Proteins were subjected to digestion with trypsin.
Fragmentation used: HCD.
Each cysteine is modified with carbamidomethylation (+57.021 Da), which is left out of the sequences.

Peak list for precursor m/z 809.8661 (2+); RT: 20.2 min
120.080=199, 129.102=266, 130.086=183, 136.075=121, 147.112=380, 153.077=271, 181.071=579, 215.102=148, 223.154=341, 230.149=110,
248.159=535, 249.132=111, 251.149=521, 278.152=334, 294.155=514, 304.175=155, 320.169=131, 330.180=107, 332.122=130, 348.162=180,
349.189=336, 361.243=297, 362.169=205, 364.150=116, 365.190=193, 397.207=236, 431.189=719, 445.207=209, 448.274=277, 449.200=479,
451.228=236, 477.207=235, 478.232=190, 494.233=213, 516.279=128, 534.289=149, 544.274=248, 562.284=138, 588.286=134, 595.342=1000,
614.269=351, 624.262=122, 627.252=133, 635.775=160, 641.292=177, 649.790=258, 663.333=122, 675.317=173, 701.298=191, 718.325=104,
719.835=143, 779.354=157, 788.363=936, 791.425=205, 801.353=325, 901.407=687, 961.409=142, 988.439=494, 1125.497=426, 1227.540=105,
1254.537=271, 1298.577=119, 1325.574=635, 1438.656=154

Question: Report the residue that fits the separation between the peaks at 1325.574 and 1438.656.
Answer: Subtraction gives 113.082, which matches the residue mass of leucine or isoleucine (L/I) (113.084).

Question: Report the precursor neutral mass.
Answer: 1617.718 Da, obtained as 2 × (m/z − 1.00728).

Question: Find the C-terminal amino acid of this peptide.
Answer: Lysine, written K.

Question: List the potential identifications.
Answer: [+43.0058]-HLAEHSPYYEAMK
Est. probability: 99%

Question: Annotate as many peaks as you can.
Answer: 901.407 y_7, 1325.574 y_11, 181.071 b_1, 294.155 b_2, 988.439 y_8, 1125.497 y_9, 147.112 y_1, 349.189 y_3, 278.152 y_2, 801.353 p-NH3++, 153.077 a_1, 1254.537 y_10, 129.102 y_1-H2O, 451.228 internal-LAEH, 494.233 b_4, 365.190 b_3, 478.232 y_4, 130.086 y_1-NH3, 641.292 y_5, 635.775 b_10++, 1438.656 y_12, 719.835 y_12++, 624.262 y_5-NH3, 136.075 immonium Y, 364.150 internal-YEA, 718.325 b_6